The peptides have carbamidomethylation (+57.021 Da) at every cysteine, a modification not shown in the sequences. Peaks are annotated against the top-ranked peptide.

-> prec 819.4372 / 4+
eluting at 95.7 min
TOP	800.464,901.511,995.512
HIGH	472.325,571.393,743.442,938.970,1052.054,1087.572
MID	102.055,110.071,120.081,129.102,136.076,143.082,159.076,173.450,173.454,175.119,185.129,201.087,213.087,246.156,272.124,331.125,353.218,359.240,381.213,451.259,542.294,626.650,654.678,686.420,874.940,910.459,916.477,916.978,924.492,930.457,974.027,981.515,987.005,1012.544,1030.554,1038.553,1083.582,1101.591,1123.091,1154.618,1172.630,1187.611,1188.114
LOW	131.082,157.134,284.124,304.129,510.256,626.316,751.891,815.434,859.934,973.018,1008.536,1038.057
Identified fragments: 175.119: y1 +R; 246.156: y2 +A; 359.240: y3 +L; 472.325: y4 +L; 571.393: y5 +V; 686.420: y6 +D; 743.442: y7 +G; 800.464: y8 +G; 901.511: y9 +T; 451.259: y9 2+; 1030.554: y10 +E; 1101.591: y11 +A; 1172.630: y12 +A; 159.076: b2 +AS; 874.940: b17 2+; 910.459: b18 2+ +A; 938.970: b19 2+ +G; 626.316: b19 3+; 995.512: b20 2+ +I; 1052.054: b21 2+ +I; 1087.572: b22 2+ +A; 1123.091: b23 2+ +A; 1187.611: b24 2+ +E; 1012.544: y10-H2O; 1083.582: y11-H2O; 542.294: y11-H2O 2+; 1154.618: y12-H2O; 304.129: b3-H2O; 930.457: b19-NH3 2+; 987.005: b20-NH3 2+; 131.082: a2; 143.082: internal-AA; 157.134: internal-AL-CO; 185.129: internal-AL; 201.087: internal-AE; 272.124: internal-AAE; 331.125: internal-TGGD; 102.055: immonium E; 110.071: immonium H; 136.076: immonium Y; 626.650: b19 3+ 13C; 1188.114: b24 2+ 13C
Peptide matches:
- ASYGQNALGHSLEVAHLAGIIAAETGGDVLLAR	99%
Precursor error: +2.8 ppm
Share of listed intensity explained: 84%
Backbone bonds with an ion: 17 of 32
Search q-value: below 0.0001
Observed mass: 3273.720 Da
Residues whose order the peaks leave open: A1-S2, Y3-L17

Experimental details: Species listed for the study: Sulfurospirillum multivorans and Sulfurospirillum cavolei NBRC 109482. Sample details: material: cells; extract: crude extract, short SDS gel cleanup. For digestion, trypsin was used. Acquisition: HCD on Orbitrap Fusion.